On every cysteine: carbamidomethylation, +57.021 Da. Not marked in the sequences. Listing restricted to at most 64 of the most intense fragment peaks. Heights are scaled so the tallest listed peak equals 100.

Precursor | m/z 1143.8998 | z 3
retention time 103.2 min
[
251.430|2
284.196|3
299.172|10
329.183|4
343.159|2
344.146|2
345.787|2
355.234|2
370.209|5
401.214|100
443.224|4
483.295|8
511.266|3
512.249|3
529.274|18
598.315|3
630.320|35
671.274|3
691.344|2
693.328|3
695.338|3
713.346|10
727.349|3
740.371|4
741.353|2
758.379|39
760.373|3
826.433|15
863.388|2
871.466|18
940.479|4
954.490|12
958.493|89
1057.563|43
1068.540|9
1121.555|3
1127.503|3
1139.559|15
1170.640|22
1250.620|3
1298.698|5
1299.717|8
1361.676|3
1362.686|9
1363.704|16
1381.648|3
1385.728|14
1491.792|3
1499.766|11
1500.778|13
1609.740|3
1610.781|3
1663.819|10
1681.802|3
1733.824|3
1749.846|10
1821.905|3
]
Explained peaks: 299.172 b3, 329.183 int(SQL), 343.159 int(NDL), 344.146 int(LDD), 370.209 b4, 401.214 y3, 443.224 int(NSQL), 483.295 b5, 511.266 y4-H2O, 512.249 y4-NH3, 529.274 y4, 598.315 b6, 630.320 y5, 695.338 b7-H2O, 713.346 b7, 740.371 y6-H2O, 741.353 y6-NH3, 758.379 y6, 826.433 b8, 871.466 y7, 940.479 y8-H2O, 954.490 b9, 958.493 y8, 1057.563 y9, 1068.540 b10, 1121.555 b11-H2O, 1139.559 b11, 1170.640 y10, 1250.620 b12-NH3, 1298.698 y11, 1381.648 b13, 1385.728 y12, 1499.766 y13, 1500.778 y13 13C, 1663.819 b16-NH3, 1749.846 y15
Top hit: VAQALDDLQNAQNDLASYNSQLVSLQTQPER
Conf.: near certain
Modified residues: none; Elemental formula: C144H233N43O54; Precursor error: -0.9 ppm; Share of listed intensity explained: 87%; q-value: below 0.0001; Source protein: Mechanosensitive channel MscK (mscK, P77338); Observed mass: 3428.678 Da

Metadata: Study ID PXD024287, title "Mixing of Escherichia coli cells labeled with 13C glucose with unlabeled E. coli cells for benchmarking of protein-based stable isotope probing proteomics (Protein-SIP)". This sample is of Escherichia coli origin. Recorded for this sample: strain: K-12; material: cell pellet; medium: M9 minimal medium with glucose. Proteolytic enzyme: trypsin. Recorded with HCD fragmentation (instrument: Q Exactive Plus).